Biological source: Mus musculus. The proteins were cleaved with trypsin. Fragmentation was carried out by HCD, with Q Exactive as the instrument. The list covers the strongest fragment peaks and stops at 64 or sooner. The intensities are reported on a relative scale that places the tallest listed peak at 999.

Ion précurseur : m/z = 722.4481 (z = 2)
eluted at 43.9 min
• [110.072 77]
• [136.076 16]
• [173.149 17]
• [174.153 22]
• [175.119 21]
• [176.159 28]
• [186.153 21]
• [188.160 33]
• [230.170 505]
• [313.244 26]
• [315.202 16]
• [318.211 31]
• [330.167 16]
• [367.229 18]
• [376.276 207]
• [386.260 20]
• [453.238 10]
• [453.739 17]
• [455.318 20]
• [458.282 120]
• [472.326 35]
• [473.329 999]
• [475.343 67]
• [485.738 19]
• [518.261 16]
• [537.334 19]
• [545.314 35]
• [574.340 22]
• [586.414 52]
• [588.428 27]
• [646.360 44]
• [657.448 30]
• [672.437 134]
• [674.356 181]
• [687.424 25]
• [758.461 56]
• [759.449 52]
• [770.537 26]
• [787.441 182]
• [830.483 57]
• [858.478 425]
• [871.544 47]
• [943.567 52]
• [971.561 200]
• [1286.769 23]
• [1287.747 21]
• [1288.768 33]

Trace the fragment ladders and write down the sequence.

The precursor's neutral mass is 1442.882 Da, given m/z 722.4481 and charge 2+.

y fragments, read from the C-terminus, starting with one water and one proton (19.018):
y1 376.276: +357.258 = K(+229.16)
y2 473.329: +97.053 = P
y3 586.414: +113.085 = L/I
y4 657.448: +71.034 = A
y5 770.537: +113.089 = L/I
Subtract the last y ion from the whole peptide (MH+): 673.35 = an open gap

b ladder, starting at 1.007 for a proton, read from the N-terminus:
b? 458.282: +457.275 = tentatively D + L/I, or E + V, or M + P, after taking off the terminal +229.16, order unknown
b? 545.314: +87.032 = S
b? 674.356: +129.042 = E
b? 787.441: +113.085 = L/I
b? 858.478: +71.037 = A
b? 971.561: +113.083 = L/I
Interval from the last b ion to the full peptide (MH+ less H2O): 454.32 = tentatively K(+229.16) + P, order unknown

These steps get as far as {457.275}SELALPK[TMT6plex], leaving the gaps open. Read L as L or I.

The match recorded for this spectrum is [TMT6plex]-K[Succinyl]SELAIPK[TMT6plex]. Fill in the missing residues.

457.275 = [TMT6plex]-K[Succinyl] (calculated 457.274)
Calculated mass 1442.875 Da; observed 1442.882 Da.

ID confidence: 90%
Labelled peaks:
230.170,intact tag
330.167,SEL internal
376.276,y1
455.318,y2-18
458.282,b1
473.329,y2
545.314,b2
586.414,y3
646.360,a3
657.448,y4
674.356,b3
759.449,a4
770.537,y5
787.441,b4
830.483,a5
858.478,b5
943.567,a6
971.561,b6